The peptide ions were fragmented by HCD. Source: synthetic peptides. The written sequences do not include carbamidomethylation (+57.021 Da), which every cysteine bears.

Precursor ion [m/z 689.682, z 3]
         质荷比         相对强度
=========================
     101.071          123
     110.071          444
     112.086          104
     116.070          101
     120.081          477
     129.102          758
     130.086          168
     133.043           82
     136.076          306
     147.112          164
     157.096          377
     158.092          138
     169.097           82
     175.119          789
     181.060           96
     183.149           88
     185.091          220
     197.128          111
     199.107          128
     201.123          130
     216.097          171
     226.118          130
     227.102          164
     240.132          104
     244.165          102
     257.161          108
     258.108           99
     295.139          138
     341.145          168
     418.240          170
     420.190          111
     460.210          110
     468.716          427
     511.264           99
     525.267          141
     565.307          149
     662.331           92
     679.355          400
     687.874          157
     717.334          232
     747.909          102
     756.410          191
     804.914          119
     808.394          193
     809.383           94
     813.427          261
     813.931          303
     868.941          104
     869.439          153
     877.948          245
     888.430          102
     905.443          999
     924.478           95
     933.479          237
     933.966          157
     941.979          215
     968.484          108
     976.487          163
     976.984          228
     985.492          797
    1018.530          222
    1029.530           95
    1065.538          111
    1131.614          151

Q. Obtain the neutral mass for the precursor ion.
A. The neutral mass is 2066.024 Da, from (m/z − 1.00728) × 3.

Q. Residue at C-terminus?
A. R = arginine.

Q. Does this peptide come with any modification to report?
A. None.

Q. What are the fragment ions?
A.
175.119,y1 +R
418.240,y4 +GSV
565.307,y5 +F
679.355,y6 +N
808.394,y7 +E
905.443,y8 +P
1018.530,y9 +L
1131.614,y10 +I
687.874,y12++ +SR
756.410,y13++ +H
813.427,y14++ +N
877.948,y15++ +E
941.979,y16++ +Q
985.492,y17++ +S
185.091,b2 +PS
468.716,b8++
158.092,y1-NH3
257.161,y2-NH3
662.331,y6-NH3
804.914,y14-NH3++
868.941,y15-H2O++
869.439,y15-NH3++
976.487,y17-H2O++
976.984,y17-NH3++
295.139,b3-H2O
157.096,a2
199.107,int. PE-CO
216.097,int. SQ
227.102,int. PE
258.108,int. QE
341.145,int. PEN
101.071,imm. Q
110.071,imm. H
112.086,imm. R-NH3
120.081,imm. F
813.931,y14++ 13C

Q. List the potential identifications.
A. PSQENHSRILPENFGSVR (0.99)

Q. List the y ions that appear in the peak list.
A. y1, y4, y5, y6, y7, y8, y9, y10, y12, y13, y14, y15, y16 and y17.